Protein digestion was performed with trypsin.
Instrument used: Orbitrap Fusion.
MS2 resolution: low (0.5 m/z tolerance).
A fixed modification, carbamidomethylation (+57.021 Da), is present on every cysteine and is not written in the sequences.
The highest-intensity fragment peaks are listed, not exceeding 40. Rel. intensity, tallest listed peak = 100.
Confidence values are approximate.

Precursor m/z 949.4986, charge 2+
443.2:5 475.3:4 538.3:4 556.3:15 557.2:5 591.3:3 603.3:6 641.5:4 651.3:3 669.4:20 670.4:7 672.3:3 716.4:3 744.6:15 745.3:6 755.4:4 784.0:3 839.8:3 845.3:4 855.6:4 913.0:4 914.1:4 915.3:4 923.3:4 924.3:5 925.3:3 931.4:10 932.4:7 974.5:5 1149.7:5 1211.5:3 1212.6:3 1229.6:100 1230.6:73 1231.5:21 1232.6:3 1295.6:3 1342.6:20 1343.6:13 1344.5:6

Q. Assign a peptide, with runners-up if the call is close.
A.
  LDVDILPSAEEIQTAQR, 0.99

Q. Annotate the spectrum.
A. 1229.6 -> y11, 1230.6 -> y11 isotope, 1342.6 -> y12, 669.4 -> b6, 556.3 -> b5, 1343.6 -> y12 isotope, 670.4 -> b6 isotope, 603.3 -> y5, 557.2 -> b5 isotope, 443.2 -> b4, 974.5 -> y8, 475.3 -> y4, 641.5 -> a6, 538.3 -> b5-H2O, 1295.6 -> b12, 651.3 -> b6-H2O, 716.4 -> y6, 1212.6 -> y11-NH3, 1211.5 -> y11-H2O

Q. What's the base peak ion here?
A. m/z 1229.6 = y11; the last 11 residues (PSAEEIQTAQR), charge 1+.

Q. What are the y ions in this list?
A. y4, y5, y6, y8, y11 and y12.

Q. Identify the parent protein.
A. Glucose/Sorbosone dehydrogenase domain-containing protein (KP509_27G037200, A0A8T2RI07), residues 416 to 432.

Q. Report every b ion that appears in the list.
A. b4, b5, b6 and b12.